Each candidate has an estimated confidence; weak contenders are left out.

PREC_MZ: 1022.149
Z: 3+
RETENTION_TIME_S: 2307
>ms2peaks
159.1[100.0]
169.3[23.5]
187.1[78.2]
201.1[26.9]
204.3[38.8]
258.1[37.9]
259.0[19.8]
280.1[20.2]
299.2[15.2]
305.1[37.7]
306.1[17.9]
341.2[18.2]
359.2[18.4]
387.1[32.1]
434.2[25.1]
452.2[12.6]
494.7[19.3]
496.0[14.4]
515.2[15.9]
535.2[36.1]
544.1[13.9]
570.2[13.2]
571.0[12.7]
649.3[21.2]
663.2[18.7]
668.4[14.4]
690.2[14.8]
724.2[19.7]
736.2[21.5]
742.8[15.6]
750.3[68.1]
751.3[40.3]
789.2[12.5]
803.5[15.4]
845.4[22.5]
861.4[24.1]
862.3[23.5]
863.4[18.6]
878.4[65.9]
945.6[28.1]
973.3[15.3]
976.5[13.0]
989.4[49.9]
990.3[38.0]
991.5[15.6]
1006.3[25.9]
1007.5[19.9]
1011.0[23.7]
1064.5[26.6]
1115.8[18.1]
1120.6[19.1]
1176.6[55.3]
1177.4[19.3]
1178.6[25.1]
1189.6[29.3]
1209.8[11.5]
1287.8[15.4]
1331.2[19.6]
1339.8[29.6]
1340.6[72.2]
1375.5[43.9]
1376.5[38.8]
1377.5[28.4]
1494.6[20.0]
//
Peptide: SVAEPENPDHVAEPVTSEGLQQSQTETGK (high, 99%)
Chemical formula: C127H202N36O52 | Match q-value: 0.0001 | Protein: MGC86492 protein (XB5768883.L, Q66IN5) | Location: 369-397 | Neutral mass: 3063.425 Da | Order not shown by the fragments: S1-V2, P5-V11, A12-E13, P14-E18, L20-Q21, G28-K29
Peak annotations:
m/z 159.1: a2
m/z 187.1: b2
m/z 204.3: y2
m/z 258.1: b3
m/z 305.1: y3
m/z 359.2: a4
m/z 387.1: b4
m/z 434.2: y4
m/z 535.2: y5
m/z 663.2: y6
m/z 750.3: y7
m/z 751.3: y7 iso1
m/z 845.4: y16^2+
m/z 861.4: y8-NH3 or y24^3+
m/z 878.4: y8
m/z 945.6: y18^2+
m/z 973.3: b19^2+
m/z 989.4: y9-NH3
m/z 990.3: y9-NH3 iso1
m/z 1176.6: y11
m/z 1177.4: y11 iso1
m/z 1339.8: y25^2+
m/z 1375.5: b13
m/z 1376.5: b13 iso1

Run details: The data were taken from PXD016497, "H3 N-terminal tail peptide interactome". Species: Xenopus laevis. The sample: material: egg extract; extract: biotinylated H3.3 N-terminal tail peptide pull-down, streptavidin beads. The enzyme used for digestion was trypsin. Acquisition: HCD on Orbitrap Fusion. Fragments were measured at unit resolution, so match them within 0.5 m/z.